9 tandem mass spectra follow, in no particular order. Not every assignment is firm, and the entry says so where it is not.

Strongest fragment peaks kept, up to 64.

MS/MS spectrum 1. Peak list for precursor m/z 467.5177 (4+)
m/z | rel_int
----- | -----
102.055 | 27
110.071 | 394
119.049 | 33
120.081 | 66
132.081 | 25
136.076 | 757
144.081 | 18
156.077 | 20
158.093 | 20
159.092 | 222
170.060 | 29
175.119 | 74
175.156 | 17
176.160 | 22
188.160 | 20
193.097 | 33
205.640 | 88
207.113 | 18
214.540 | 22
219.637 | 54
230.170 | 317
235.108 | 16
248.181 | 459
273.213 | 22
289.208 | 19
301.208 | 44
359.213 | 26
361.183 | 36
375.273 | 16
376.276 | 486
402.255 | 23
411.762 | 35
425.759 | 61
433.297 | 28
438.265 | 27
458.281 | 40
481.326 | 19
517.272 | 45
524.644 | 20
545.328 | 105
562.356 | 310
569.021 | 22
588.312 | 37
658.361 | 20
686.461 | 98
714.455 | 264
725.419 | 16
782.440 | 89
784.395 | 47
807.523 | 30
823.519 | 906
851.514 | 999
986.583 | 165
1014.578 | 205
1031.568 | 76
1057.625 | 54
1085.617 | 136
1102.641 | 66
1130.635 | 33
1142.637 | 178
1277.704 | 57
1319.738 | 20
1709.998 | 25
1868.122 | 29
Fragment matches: y1 +K[TMT6plex] 376.276 | y4++ +K[TMT6plex]DI 481.326 | b1 +[TMT6plex]-E 359.213 | b2 +V 458.281 | b4 +AE 658.361 | y7-H2O 1319.738 | imm. E 102.055 | cleaved tag 230.170
Likeliest peptide: [TMT6plex]-EVAESC[Carbamidomethyl]K[TMT6plex]DIK[TMT6plex] as its M+1 isotope - toss-up, 40%

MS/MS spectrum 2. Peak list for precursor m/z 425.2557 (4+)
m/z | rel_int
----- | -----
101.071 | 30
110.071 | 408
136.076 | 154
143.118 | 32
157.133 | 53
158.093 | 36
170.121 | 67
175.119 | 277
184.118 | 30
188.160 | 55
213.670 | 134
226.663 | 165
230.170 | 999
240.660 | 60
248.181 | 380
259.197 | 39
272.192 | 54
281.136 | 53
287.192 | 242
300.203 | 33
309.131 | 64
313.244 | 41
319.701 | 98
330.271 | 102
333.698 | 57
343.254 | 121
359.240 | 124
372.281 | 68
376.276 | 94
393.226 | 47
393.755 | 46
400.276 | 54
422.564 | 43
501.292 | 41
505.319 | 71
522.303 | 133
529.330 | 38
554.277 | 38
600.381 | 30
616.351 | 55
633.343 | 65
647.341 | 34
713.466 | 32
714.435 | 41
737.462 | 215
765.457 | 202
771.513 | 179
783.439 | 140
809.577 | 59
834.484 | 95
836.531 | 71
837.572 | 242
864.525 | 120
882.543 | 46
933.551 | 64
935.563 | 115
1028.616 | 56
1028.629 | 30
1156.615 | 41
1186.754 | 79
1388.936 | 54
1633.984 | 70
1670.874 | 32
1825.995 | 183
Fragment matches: y1 +R 175.119 | y3 +AI 359.240 | y4 +Y 522.303 | y7 +AQI 834.484 | y8 +V 933.551 | b6 765.457 | b7 +V 864.525 | b8 +A 935.563 | y1-NH3 158.093 | a6 737.462 | a7 836.531 | internal GGGH 309.131 | internal K[TMT6plex]GGG 529.330 | imm. Q 101.071 | imm. H 110.071 | imm. Y 136.076 | cleaved tag 230.170
Likeliest peptide: VK[TMT6plex]GGGHVAQIYAIR - very likely, 90%
Modified residues: a TMT 6/10/11-plex tag on K2; Share of listed intensity explained: 45%; Backbone bonds with an ion: 6 of 13

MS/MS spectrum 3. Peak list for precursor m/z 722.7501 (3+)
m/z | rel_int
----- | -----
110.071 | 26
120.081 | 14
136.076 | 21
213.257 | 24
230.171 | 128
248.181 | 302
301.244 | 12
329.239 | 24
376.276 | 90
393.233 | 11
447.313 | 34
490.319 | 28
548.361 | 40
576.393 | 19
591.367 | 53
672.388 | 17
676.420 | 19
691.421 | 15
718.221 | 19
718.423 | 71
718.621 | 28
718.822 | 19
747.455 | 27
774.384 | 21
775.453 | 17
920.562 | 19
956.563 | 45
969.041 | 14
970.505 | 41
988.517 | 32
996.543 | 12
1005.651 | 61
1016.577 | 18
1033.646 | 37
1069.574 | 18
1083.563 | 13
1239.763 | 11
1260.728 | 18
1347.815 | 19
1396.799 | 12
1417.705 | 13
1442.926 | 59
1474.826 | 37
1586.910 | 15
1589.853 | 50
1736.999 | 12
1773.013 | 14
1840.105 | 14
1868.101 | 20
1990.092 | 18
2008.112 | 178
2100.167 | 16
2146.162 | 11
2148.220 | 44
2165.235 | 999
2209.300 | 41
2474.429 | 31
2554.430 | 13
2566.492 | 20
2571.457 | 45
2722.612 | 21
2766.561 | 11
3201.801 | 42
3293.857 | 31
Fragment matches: y1 +K[TMT6plex] 376.276 | y3 +LS 576.393 | y4 +D 691.421 | b1 +[TMT6plex]-Y 393.233 | b8-NH3++ 672.388 | imm. Y 136.076 | cleaved tag 230.171
Likeliest peptide: [TMT6plex]-YSVNPNK[TMT6plex]VDDLSK[TMT6plex] - toss-up, 60%

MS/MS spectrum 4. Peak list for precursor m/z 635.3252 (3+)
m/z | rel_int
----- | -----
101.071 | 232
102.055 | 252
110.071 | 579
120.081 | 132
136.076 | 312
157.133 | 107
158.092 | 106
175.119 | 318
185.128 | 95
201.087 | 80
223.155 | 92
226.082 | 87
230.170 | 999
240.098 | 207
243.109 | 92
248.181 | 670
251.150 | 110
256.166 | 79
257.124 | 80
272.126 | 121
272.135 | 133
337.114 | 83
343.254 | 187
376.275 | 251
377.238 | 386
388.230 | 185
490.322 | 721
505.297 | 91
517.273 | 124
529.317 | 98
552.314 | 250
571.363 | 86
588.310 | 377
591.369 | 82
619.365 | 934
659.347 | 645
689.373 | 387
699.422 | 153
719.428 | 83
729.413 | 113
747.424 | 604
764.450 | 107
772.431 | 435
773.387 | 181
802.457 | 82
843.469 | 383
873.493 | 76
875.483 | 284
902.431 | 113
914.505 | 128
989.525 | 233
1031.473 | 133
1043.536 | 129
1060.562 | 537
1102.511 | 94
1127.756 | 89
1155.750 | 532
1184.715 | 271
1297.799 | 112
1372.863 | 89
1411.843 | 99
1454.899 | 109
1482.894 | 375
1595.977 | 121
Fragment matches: y1 +R 175.119 | y4 +YLT 552.314 | y5 +H 689.373 | y6 +L 802.457 | y7 +A 873.493 | b1 +[TMT6plex]-L 343.254 | b3 +GE 529.317 | b5 +ED 773.387 | b6 +E 902.431 | b7 +E 1031.473 | b8 +A 1102.511 | y1-NH3 158.092 | imm. E 102.055 | imm. H 110.071 | imm. Y 136.076 | cleaved tag 230.170
Likeliest peptide: [TMT6plex]-LGEEDEEALHYLTR - near certain, 99%
Modified residues: a TMT 6/10/11-plex tag on the N-terminus; Share of listed intensity explained: 27%; Backbone bonds with an ion: 9 of 13; Termini: one end was not made by the enzyme

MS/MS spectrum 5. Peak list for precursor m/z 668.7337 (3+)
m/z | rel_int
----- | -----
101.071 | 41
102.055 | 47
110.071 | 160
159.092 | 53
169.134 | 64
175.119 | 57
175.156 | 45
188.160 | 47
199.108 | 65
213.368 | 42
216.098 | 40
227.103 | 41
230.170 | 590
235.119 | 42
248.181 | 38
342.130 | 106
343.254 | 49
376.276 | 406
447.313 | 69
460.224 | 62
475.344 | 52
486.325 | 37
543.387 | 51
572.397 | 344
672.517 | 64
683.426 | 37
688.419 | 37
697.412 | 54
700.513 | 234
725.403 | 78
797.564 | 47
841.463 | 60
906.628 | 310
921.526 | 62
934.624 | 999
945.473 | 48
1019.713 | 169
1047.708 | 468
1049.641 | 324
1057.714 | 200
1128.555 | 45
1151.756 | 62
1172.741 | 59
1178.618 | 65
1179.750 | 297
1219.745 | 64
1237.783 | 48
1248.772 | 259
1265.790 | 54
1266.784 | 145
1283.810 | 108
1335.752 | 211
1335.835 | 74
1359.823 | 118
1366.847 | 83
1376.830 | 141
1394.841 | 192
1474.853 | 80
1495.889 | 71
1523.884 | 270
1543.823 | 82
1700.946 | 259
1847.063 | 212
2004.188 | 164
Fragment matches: y1 +K[TMT6plex] 376.276 | y2 +A 447.313 | y4 +SY 697.412 | y6 +GS 841.463 | b2 +[TMT6plex]-K[TMT6plex]L 700.513 | b5 +FSD 1049.641 | b7 +LG 1219.745 | a2 672.517 | cleaved tag 230.170
Likeliest peptide: [TMT6plex]-K[TMT6plex]LFSDLGSSYAK[TMT6plex] as its M+1 isotope - near certain, 98%
Modified residues: a TMT 6/10/11-plex tag on the N-terminus, a TMT 6/10/11-plex tag on K1 and a TMT 6/10/11-plex tag on K12; Share of listed intensity explained: 21%; Backbone bonds with an ion: 7 of 11

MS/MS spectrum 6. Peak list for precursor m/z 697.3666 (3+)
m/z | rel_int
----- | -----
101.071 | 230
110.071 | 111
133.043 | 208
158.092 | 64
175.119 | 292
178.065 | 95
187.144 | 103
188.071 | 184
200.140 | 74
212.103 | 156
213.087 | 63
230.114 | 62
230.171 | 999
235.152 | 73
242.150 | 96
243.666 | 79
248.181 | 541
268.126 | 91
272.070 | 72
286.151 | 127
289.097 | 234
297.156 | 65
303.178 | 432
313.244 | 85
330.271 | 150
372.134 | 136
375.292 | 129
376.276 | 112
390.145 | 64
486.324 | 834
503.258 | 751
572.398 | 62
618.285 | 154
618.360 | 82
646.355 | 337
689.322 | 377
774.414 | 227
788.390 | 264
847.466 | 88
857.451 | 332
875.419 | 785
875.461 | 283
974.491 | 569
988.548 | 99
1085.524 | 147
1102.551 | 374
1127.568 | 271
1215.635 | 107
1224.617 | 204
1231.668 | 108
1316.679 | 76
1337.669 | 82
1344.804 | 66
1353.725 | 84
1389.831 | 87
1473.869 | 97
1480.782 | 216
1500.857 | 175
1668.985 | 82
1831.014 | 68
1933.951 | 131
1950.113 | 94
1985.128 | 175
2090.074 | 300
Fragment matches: y1 +R 175.119 | y2 +Q 303.178 | y4 +AE 503.258 | y5 +D 618.285 | y6 +A 689.322 | y7 +V 788.390 | y8 +S 875.419 | y9 +V 974.491 | y10 +Q 1102.551 | y11 +L 1215.635 | y12 +T 1316.679 | b2 +K[TMT6plex]Q 486.324 | b2++ 243.666 | b3 +C[Carbamidomethyl] 646.355 | b4 +Q 774.414 | b5 +T 875.461 | b6 +L 988.548 | y1-NH3 158.092 | y2-NH3 286.151 | y10-NH3 1085.524 | b2-NH3++ 235.152 | b5-H2O 857.451 | a1 330.271 | a3 618.360 | a5 847.466 | internal QT-H2O 212.103 | internal QT 230.114 | internal LQ 242.150 | internal QC[Carbamidomethyl] 289.097 | internal C[Carbamidomethyl]QT-H2O 372.134 | internal C[Carbamidomethyl]QT 390.145 | imm. Q 101.071 | imm. C(cam) 133.043 | cleaved tag 230.171
Likeliest peptide: K[TMT6plex]QC[Carbamidomethyl]QTLQVSVADAEQR - very likely, 95%
Modified residues: a TMT 6/10/11-plex tag on K1 and carbamidomethylation on C3; Share of listed intensity explained: 70%; Backbone bonds with an ion: 13 of 15

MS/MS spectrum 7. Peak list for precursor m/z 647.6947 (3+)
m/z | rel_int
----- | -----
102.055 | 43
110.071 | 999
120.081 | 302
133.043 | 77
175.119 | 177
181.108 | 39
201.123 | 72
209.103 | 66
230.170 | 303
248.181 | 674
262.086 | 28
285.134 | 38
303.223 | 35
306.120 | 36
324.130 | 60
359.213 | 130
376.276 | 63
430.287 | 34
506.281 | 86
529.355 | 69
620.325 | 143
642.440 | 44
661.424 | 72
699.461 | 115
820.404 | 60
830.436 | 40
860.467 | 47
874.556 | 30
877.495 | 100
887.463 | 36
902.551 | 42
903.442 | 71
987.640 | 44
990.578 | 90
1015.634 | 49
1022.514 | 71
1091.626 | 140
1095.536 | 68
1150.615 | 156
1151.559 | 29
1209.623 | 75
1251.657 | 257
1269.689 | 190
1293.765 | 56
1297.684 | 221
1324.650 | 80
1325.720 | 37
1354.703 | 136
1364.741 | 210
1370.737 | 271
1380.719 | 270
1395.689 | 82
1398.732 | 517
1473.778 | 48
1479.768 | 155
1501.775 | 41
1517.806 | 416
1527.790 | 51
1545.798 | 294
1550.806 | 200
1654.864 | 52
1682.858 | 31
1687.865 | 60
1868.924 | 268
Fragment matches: y1 +R 175.119 | y8 830.436 | y9 +G 887.463 | b2 +[TMT6plex]-LS 430.287 | b3 +V 529.355 | b4 +L 642.440 | b5 +G 699.461 | imm. E 102.055 | cleaved tag 230.170
Likeliest peptide: [TMT6plex]-LSVLGPAGEGPSAEVTAR as its M+1 isotope - very likely, 85%
Modified residues: a TMT 6/10/11-plex tag on the N-terminus; Share of listed intensity explained: 10%; Backbone bonds with an ion: 7 of 17

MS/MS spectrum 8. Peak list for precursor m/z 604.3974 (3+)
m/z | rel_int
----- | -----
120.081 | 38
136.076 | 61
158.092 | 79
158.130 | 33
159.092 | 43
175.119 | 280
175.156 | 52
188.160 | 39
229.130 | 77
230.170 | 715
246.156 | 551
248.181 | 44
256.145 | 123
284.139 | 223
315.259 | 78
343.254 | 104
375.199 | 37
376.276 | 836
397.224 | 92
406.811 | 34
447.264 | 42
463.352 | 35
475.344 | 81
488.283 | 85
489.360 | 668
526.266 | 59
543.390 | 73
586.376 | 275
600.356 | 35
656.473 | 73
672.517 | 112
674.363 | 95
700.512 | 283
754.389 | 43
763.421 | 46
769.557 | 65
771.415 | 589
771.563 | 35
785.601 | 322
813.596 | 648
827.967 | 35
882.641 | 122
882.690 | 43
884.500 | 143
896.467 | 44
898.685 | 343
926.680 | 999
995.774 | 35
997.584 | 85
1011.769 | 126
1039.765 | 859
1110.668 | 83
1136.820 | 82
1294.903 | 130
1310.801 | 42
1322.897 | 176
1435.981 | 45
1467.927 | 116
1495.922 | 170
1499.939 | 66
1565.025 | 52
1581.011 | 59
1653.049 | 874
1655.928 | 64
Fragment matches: y1 +R 175.119 | y2 +A 246.156 | y3 +E 375.199 | y4 +L 488.283 | y5 +W 674.363 | y6 +P 771.415 | y7 +L 884.500 | y8 +L 997.584 | y9 +L 1110.668 | y10 +K[TMT6plex] 1467.927 | b1 +[TMT6plex]-L 343.254 | b2 +K[TMT6plex] 700.512 | b3 +L 813.596 | b4 +L 926.680 | b5 +L 1039.765 | b6 +P 1136.820 | b7 +W 1322.897 | b8 +L 1435.981 | b9 +E 1565.025 | y1-NH3 158.092 | y2-NH3 229.130 | y6-NH3 754.389 | a1 315.259 | a2 672.517 | a3 785.601 | a4 898.685 | a5 1011.769 | a7 1294.903 | internal PW-CO 256.145 | internal PW 284.139 | internal LPW 397.224 | internal PWLE 526.266 | imm. W 159.092 | cleaved tag 230.170
Likeliest peptide: [TMT6plex]-LK[TMT6plex]LLLPWLEAR as its M+1 isotope - near certain, 99%
Modified residues: a TMT 6/10/11-plex tag on the N-terminus and a TMT 6/10/11-plex tag on K2; Share of listed intensity explained: 66%; Backbone bonds with an ion: 10 of 10

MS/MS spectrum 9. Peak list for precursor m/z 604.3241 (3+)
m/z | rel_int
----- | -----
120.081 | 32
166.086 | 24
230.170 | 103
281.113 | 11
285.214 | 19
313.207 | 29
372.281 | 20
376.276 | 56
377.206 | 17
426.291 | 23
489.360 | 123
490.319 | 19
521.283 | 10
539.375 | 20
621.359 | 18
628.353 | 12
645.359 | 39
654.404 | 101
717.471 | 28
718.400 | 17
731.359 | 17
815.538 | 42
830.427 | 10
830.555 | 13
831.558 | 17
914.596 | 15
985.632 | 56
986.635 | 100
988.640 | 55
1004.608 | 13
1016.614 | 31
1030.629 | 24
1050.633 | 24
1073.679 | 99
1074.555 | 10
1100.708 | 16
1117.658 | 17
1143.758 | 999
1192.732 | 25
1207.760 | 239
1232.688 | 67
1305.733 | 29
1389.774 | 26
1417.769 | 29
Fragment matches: y1 +F 166.086 | y2 +D 281.113 | b3 +[TMT6plex]-K[TMT6plex]LD 815.538 | b5 +TN 1030.629 | b6 +S 1117.658 | b7 +D 1232.688 | b8++ +G 645.359 | b9 +Q 1417.769 | a9 1389.774 | imm. F 120.081 | cleaved tag 230.170
Likeliest peptide: [TMT6plex]-K[TMT6plex]LDTNSDGQLDF - very likely, 90%
Modified residues: a TMT 6/10/11-plex tag on the N-terminus and a TMT 6/10/11-plex tag on K1; Share of listed intensity explained: 15%; Backbone bonds with an ion: 8 of 11; Termini: one end was not made by the enzyme

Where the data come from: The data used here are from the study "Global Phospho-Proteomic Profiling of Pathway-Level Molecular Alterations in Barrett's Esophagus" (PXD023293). This sample is of Homo sapiens origin. The proteins underwent trypsin digestion. MS/MS acquired on Q Exactive HF-X. Multiply charged fragments may be listed at their singly charged m/z, since the data were charge-deconvoluted.